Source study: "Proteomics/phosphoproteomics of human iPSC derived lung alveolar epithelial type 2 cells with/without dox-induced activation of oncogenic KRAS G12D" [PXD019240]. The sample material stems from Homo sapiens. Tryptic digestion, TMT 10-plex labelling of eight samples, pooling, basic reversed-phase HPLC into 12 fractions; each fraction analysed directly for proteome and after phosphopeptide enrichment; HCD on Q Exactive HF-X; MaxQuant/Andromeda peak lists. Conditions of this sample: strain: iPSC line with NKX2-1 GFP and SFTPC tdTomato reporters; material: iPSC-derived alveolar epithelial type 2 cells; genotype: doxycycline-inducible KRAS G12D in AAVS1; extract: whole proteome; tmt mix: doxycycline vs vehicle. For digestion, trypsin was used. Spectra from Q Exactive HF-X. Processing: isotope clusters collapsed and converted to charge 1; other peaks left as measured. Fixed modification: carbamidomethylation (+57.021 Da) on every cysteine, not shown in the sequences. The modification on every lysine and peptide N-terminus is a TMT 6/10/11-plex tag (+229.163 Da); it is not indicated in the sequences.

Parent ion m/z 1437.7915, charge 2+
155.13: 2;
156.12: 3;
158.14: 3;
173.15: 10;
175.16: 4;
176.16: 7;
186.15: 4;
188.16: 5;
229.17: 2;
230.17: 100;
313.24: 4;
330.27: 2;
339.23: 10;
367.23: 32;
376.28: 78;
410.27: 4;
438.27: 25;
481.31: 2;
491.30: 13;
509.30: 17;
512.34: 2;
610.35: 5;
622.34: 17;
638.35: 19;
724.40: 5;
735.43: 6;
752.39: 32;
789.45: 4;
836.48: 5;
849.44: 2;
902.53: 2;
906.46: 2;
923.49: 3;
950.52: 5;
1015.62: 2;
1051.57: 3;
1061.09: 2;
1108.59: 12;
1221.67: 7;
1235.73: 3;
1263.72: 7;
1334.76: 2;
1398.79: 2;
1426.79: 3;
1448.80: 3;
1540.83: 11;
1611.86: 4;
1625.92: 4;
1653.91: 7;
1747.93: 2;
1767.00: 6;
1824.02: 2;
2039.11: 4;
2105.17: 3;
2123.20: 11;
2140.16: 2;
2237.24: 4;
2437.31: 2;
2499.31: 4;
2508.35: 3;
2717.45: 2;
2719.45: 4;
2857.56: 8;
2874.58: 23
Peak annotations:
  376.28 y1
  491.30 y2
  622.34 y3
  735.43 y4
  836.48 y5
  950.52 y6
  1051.57 y7
  1108.59 y8
  1221.67 y9
  1334.76 y10
  1448.80 y11
  1611.86 y12
  2123.20 y15
  2237.24 y16
  2437.31 y18
  2508.35 y19
  367.23 b1
  438.27 b2
  509.30 b3
  638.35 b4
  752.39 b5
  849.44 b6
  906.46 b7
  1263.72 b8
  1426.79 b9
  1540.83 b10
  1653.91 b11
  1767.00 b12
  1824.02 b13
  2039.11 b15
  2140.16 b16
  2499.31 b19
  2105.17 y15-H2O
  339.23 a1
  410.27 a2
  481.31 a3
  610.35 a4
  724.40 a5
  1235.73 a8
  1398.79 a9
  1625.92 a11
  2874.58 parent
  512.34 int(PGK)
  789.45 int(PGKYN)
  902.53 int(PGKYNI)
  230.17 cleaved tag
Peptide call: HAAENPGKYNILGTNTIMDK
Confidence in the match: 0.99
Theoretical neutral mass: 2873.5678 Da
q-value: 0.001
Taxon: Homo sapiens
Order taken from the database: none